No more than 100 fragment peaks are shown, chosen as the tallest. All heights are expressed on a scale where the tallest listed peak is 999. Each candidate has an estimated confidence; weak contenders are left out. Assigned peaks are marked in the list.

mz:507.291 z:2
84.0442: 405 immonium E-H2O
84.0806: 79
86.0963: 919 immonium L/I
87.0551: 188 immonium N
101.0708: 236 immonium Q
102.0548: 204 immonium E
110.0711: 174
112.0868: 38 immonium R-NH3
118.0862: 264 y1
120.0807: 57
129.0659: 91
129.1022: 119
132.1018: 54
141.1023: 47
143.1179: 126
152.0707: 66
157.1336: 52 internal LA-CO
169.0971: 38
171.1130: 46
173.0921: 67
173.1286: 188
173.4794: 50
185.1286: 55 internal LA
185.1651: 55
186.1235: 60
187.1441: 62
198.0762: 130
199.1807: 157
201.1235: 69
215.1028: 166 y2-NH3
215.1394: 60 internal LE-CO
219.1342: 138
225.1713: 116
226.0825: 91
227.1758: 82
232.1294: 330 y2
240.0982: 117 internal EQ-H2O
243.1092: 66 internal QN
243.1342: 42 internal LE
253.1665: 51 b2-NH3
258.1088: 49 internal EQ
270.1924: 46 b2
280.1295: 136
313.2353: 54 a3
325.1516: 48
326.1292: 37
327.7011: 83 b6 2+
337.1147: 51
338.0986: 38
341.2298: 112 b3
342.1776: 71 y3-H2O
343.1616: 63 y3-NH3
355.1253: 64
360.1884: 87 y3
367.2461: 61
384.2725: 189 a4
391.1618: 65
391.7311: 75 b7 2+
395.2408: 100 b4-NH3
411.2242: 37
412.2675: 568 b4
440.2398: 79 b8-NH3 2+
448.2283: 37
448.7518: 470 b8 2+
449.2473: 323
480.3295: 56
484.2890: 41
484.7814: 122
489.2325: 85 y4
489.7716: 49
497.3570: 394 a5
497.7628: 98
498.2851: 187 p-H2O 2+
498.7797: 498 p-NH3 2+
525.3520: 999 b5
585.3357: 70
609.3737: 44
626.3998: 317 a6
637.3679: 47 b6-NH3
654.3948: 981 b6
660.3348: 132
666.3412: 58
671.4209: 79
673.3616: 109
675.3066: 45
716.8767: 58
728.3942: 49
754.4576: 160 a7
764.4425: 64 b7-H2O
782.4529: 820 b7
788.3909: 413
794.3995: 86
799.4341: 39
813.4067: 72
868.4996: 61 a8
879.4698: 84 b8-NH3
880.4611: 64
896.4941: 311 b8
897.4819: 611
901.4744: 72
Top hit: RLAALEQNV [99%]
Monoisotopic mass: 1012.5665 Da; Explained intensity: 65%; Bonds covered: 7 of 8; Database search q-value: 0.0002; Protein: Bromodomain adjacent to zinc finger domain protein 2A (BAZ2A, Q9UIF9); Residues: 1589-1597; Taxon: Homo sapiens; Neutral mass: 1012.567 Da; Residues whose order the peaks leave open: R1-L2

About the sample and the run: Material from Homo sapiens was analysed. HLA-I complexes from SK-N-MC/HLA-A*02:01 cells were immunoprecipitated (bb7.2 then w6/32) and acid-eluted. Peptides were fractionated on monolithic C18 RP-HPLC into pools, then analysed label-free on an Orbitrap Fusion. Sample preparation did not include digestion with a protease. Fragment spectra were generated by HCD and measured on Orbitrap Fusion.